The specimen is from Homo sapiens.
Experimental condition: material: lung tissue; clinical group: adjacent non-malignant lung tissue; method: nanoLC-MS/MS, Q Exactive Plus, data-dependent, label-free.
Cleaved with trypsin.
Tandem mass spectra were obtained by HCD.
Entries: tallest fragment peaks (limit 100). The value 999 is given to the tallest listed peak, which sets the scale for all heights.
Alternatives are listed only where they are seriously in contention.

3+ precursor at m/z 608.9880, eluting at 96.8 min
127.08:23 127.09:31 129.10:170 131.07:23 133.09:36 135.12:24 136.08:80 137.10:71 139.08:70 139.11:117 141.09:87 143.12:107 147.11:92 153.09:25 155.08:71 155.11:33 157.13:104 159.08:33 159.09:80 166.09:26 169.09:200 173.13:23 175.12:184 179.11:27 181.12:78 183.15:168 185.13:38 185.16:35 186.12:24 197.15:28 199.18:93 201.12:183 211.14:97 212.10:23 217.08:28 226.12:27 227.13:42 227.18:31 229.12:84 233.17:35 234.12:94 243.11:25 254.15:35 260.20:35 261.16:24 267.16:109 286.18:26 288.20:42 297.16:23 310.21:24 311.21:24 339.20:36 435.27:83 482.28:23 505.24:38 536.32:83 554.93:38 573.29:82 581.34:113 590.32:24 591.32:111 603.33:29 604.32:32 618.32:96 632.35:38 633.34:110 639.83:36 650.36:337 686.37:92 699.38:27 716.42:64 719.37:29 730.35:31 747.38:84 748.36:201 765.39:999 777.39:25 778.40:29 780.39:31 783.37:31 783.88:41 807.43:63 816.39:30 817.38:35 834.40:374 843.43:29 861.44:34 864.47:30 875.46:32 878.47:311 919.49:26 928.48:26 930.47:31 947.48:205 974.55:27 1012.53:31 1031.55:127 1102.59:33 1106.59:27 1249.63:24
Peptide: NFKDITDLIN(deam)NTFIR, confident
Modified residues: deamidation on N10 | Elemental formula: C82H129N21O26 | Mass error: +0.2 ppm | Bond coverage: 11 of 14 | Taxon: Homo sapiens | Observed mass: 1823.942 Da | Residues whose order the peaks leave open: N1-D4
Matched peaks: y1 (175.12), internal-LI-CO (199.18), internal-DI-CO (201.12), internal-TD (217.08), internal-LI (227.18), internal-DI (229.12), internal-FI-CO (233.17), a2 (234.12), internal-FI (261.16), y2 (288.20), y3 (435.27), b4 (505.24), y4 (536.32), y10^2 (604.32), b5 (618.32), y5-H2O (632.35), y5-NH3 (633.34), y5 (650.36), b6 (719.37), y6-H2O (747.38), y6-NH3 (748.36), y6 (765.39), b7-H2O (816.39), b7-NH3 (817.38), b7 (834.40), y7-NH3 (861.44), y7 (878.47), a8 (919.49), b8 (947.48), y9 (1106.59)